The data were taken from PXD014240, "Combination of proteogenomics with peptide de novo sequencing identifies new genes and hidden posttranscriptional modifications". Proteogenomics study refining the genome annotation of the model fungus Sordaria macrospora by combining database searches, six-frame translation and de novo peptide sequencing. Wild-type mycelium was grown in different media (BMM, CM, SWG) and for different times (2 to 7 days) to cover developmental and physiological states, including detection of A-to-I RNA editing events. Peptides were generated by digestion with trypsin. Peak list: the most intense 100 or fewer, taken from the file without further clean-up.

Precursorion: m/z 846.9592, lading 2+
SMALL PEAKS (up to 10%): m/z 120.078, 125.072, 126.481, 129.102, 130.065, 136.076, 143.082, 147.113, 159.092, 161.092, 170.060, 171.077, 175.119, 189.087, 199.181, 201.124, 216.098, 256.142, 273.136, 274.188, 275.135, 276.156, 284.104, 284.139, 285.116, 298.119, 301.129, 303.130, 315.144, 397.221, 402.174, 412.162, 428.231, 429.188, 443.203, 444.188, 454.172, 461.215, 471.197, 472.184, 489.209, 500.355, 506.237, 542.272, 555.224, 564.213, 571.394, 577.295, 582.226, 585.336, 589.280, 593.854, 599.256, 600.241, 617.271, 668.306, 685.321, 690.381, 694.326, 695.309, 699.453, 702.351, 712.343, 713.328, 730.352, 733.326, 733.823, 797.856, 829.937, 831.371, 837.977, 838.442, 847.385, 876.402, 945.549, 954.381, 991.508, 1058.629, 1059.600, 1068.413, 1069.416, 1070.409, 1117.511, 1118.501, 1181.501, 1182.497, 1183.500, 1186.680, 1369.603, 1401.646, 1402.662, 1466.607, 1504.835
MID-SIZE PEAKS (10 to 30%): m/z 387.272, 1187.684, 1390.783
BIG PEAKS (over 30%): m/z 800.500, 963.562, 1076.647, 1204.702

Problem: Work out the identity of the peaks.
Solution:
136.076  imm(Y)
159.092  imm(W)
161.092  a2
171.077  b2-H2O
175.119  y1
189.087  b2
216.098  TN internal
273.136  NW-CO internal
274.188  y2
275.135  a3
285.116  b3-H2O
301.129  NW internal
303.130  b3
315.144  WQ internal
387.272  y3
402.174  TNW internal
428.231  WQI internal
429.188  NWQ internal
461.215  a4
471.197  b4-H2O
472.184  b4-NH3
489.209  b4
500.355  y4
542.272  NWQI internal
571.394  y5
593.854  y10-H2O++
599.256  b5-H2O
600.241  b5-NH3
617.271  b5
699.453  y6
712.343  b6-H2O
713.328  b6-NH3
730.352  b6
800.500  y7
838.442  prec-NH3++
945.549  y8-H2O
963.562  y8
1058.629  y9-H2O
1076.647  y9
1187.684  y10-NH3
1204.702  y10
1390.783  y11
1504.835  y12

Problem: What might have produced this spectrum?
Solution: STNWQIYTQALLVR
Certainty: confident, 99%

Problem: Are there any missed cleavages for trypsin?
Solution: No.